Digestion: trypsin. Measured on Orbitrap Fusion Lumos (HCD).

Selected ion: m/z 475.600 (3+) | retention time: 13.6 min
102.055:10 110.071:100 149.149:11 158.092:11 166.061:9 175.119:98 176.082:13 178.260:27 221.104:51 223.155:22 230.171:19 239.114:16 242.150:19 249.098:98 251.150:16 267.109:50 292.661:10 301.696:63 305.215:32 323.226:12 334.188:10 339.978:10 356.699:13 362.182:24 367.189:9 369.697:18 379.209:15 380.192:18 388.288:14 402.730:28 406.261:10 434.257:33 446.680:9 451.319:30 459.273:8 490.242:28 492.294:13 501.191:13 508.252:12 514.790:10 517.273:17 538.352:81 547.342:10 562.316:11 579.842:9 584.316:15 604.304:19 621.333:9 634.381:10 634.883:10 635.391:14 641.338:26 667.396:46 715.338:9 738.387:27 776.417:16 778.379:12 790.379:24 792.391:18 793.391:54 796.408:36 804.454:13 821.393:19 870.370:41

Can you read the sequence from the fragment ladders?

Precursor m/z 475.600 at 3+ works out to 1423.778 Da neutral mass.

y series from the C-terminal end, starting value H2O + H+ (19.018):
y1 451.319: +432.301 = K(+304.21)
y2 538.352: +87.033 = S
y3 667.396: +129.044 = E
y4 804.454: +137.058 = H
The whole peptide (MH+) lies 620.33 above the last y ion, matching a gap of unknown composition

From a start of one proton (1.007), the b ions read from the N-terminal end:
b2 267.109: +266.102 = possibly E + H (order not shown)
b3 380.192: +113.083 = L/I
b4 508.252: +128.060 = Q
b5 621.333: +113.081 = L/I

Partial sequence: <gap 266.102>LQLHESK(tmtpro). Mass does not tell L from I, so L stands for either.

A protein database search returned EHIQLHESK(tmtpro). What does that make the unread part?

EH weighs 266.102, for the gap of 266.102.
Whole peptide: calculated 1423.774 Da, measured 1423.778.

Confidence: very strong
Annotated peaks: 102.055 -> a1 | 110.071 -> imm. H | 239.114 -> a2 | 249.098 -> b2-H2O | 267.109 -> b2 | 305.215 -> whole tag | 362.182 -> b3-H2O | 379.209 -> int. HIQ | 380.192 -> b3 | 402.730 -> y4++ | 451.319 -> y1 | 459.273 -> y5++ | 490.242 -> b4-H2O | 492.294 -> int. HIQL | 508.252 -> b4 | 514.790 -> y6-NH3++ | 538.352 -> y2 | 579.842 -> y7++ | 604.304 -> b5-NH3 | 621.333 -> b5 | 667.396 -> y3 | 804.454 -> y4